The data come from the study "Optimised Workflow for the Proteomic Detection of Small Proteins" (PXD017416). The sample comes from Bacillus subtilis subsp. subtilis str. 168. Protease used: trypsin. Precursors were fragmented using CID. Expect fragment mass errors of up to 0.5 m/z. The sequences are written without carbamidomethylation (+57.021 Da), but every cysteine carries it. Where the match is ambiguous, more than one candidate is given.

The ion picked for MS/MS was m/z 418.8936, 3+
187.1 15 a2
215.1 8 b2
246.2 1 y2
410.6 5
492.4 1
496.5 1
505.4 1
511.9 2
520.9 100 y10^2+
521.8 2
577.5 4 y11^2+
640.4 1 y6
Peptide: TLGETIAGHEVK 99%
PTMs: none
Molecular formula: C54H91N15O19
Calculated monoisotopic mass: 1253.6616 Da
Precursor mass error: -2.1 ppm
Share of listed intensity explained: 91%
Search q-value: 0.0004
Source protein: Dihydroxy-acid dehydratase (ilvD, P51785)
Order taken from the database: G3-I6, A7-E10, V11-K12